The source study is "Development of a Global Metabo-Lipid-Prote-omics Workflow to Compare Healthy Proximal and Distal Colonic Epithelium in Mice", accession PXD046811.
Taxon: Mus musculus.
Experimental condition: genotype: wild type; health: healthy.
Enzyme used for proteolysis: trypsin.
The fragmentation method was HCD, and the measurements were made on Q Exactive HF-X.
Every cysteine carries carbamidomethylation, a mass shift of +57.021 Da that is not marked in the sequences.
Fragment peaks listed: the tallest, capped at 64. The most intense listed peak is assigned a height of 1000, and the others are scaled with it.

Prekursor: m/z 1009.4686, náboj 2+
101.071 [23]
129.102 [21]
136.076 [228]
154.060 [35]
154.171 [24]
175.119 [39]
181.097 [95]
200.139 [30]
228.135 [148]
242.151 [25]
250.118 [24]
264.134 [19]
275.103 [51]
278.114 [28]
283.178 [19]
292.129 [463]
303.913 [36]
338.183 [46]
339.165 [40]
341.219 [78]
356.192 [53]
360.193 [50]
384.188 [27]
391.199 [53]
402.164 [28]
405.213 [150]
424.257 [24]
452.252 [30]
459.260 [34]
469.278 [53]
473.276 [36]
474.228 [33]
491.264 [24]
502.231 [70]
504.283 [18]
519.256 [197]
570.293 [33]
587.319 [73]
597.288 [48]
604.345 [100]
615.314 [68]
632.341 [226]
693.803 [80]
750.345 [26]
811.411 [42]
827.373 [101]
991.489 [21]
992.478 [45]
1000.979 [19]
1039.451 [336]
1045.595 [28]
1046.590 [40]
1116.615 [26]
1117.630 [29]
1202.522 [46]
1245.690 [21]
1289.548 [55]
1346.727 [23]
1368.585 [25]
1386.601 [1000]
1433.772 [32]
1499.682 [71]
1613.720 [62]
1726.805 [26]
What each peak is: 175.119: y_1 | 338.183: y_2 | 827.373: y_6 | 1039.451: y_8 | 1202.522: y_9 | 1289.548: y_10 | 1386.601: y_11 | 693.803: y_11^2 | 1499.682: y_12 | 750.345: y_12^2 | 1613.720: y_13 | 1726.805: y_14 | 292.129: b_2 | 405.213: b_3 | 519.256: b_4 | 632.341: b_5 | 1368.585: y_11-H2O | 275.103: b_2-NH3 | 502.231: b_4-NH3 | 615.314: b_5-NH3 | 264.134: a_2 | 491.264: a_4 | 604.345: a_5 | 200.139: int LN-CO | 228.135: int LN | 242.151: int QL | 341.219: int LNL | 356.192: int QLN | 469.278: int QLNL | 101.071: Q immonium | 136.076: Y immonium
Likeliest peptide: YQLNLPSYPDTECVYR (prob. 99%)
Modified residues: only the fixed ones; Mass error: -1.2 ppm; Matched intensity: 78%; Source protein: NAD(P)H-hydrate epimerase (Naxe, Q8K4Z3); Location: 265-280; Protein's organism: Mus musculus; Precursor neutral mass: 2016.923 Da